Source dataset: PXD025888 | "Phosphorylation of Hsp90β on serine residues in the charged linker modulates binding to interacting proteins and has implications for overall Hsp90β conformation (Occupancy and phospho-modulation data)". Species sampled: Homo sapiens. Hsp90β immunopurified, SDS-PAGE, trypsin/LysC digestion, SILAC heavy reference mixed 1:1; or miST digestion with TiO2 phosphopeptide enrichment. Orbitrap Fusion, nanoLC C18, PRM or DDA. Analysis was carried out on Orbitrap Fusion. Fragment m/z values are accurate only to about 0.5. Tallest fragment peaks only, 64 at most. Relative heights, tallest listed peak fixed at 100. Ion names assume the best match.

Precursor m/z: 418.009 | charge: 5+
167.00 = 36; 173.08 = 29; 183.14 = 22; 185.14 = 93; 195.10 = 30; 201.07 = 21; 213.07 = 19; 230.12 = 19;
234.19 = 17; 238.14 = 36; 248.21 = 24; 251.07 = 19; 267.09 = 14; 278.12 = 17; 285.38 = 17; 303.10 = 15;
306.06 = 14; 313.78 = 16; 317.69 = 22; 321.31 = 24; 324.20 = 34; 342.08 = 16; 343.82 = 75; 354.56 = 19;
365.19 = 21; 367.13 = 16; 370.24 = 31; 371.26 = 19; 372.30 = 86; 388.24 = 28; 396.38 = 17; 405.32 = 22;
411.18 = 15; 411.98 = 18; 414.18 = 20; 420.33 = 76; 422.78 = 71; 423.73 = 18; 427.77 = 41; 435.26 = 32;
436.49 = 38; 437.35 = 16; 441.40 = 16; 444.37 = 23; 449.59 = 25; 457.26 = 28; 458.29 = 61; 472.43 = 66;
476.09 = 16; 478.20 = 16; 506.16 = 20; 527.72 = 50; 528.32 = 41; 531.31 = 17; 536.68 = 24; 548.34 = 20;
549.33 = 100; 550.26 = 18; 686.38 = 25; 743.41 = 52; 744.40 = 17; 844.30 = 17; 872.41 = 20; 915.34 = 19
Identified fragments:
| m/z | ion |
|---|---|
| 185.14 | y1+ |
| 321.31 | y2+ |
| 420.33 | y3+ |
| 549.33 | y4+ |
| 686.38 | y5+ |
| 343.82 | y5++ |
| 743.41 | y6+ |
| 372.30 | y6++ |
| 872.41 | y7+ |
| 472.43 | y8++ |
| 536.68 | y9++ |
| 251.07 | b2+ |
| 388.24 | b3+ |
| 195.10 | b3++ |
| 365.19 | b6++ |
| 844.30 | b7+ |
| 422.78 | b7++ |
| 915.34 | b8+ |
| 458.29 | b8++ |
| 531.31 | y4-H2O+ |
| 370.24 | b3-H2O+ |
| 457.26 | a4+ |
| 550.26 | y4+ iso1 |
| 744.40 | y6+ iso1 |
Ranking:
- NK(+8.01)HPDEDAVEAEGHEVK(+8.01)R(+10.01), 0.99
Modified residues: a heavy SILAC label on K2, a heavy SILAC label on K17 and a heavy SILAC label on R18
Calculated mass: 2085.0086 Da
Matched intensity: 53%
Protein match: Serine/threonine-protein phosphatase 4 regulatory subunit 2 (PPP4R2, Q9NY27)
Residues: 230-247
Taxon: Homo sapiens
Neutral mass: 2085.009 Da